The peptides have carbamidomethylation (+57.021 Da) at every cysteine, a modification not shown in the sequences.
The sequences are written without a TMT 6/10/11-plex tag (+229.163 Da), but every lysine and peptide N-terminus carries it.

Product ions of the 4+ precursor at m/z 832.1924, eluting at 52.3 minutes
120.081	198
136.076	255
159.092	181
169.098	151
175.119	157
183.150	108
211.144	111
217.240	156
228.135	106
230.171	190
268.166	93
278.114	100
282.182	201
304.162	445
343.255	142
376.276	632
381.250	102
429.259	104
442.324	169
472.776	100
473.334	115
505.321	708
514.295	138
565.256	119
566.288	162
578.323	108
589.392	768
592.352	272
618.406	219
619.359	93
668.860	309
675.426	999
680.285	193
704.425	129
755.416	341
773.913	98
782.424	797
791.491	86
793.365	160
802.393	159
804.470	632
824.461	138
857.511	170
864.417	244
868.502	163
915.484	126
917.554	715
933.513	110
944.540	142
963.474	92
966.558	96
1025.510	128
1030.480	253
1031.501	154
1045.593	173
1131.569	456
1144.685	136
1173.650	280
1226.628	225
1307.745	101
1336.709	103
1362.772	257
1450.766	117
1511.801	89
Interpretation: AEWADIDPVPQNDGPSPVVQIIYSEK 90%
Mods: only the fixed ones
Calculated monoisotopic mass: 3324.7284 Da
Bonds covered: 8 of 25
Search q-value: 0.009
Protein's organism: Rattus norvegicus
Neutral mass: 3324.740 Da
Order not fixed by the main ion series: A1-D5, D7-V9, P10-I21
Interpreted peaks: 376.276 = y1, 505.321 = y2, 592.352 = y3, 755.416 = y4, 868.502 = y5, 802.393 = b5, 915.484 = b6, 1226.628 = b9, 136.076 = immonium Y, 159.092 = immonium W, 230.171 = tag ion

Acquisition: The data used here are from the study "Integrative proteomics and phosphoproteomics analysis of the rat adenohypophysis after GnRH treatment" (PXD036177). This one is from Rattus norvegicus. Conditions of this sample: material: adenohypophysis; multiplexed conditions: negative control and GnRH (gonadorelin) treated. Peptides were produced with trypsin as the protease. Peptides were fragmented with HCD and the spectra were recorded on Q Exactive HF.